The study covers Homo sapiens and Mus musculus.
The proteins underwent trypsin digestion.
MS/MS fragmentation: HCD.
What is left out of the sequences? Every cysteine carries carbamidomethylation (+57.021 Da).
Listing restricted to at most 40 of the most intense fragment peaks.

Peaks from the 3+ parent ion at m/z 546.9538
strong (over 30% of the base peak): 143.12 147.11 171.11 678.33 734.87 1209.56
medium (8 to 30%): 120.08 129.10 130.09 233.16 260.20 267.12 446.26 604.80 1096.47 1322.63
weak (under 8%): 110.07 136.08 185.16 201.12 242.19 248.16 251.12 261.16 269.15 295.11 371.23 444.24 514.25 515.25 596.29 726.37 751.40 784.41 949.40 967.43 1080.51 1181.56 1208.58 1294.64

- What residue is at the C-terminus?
  K, that is, lysine.

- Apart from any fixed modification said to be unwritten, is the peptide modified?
  No.

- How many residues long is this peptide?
  Number of residues: 13.

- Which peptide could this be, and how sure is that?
  AVLFNYREQEELK - 99%

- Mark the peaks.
  147.11 → y1+
260.20 → y2+
1208.58 → y9+
604.80 → y9++
678.33 → y10++
734.87 → y11++
784.41 → y12++
171.11 → b2+
129.10 → y1-H2O+
130.09 → y1-NH3+
242.19 → y2-H2O+
371.23 → y3-H2O+
596.29 → y9-NH3++
726.37 → y11-NH3++
143.12 → a2+
233.16 → int(LF-CO)
261.16 → int(LF)
120.08 → F immonium
136.08 → Y immonium

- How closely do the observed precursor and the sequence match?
  Since the calculated m/z is 546.9544, the error works out to -1.1 ppm.

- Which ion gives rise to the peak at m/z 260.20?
  Ion: y2+. m/z: 260.20. Corresponds to the last 2 residues (LK), charge 1+.

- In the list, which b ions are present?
  b2.

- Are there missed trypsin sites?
  Yes; the enzyme missed 1, after R7.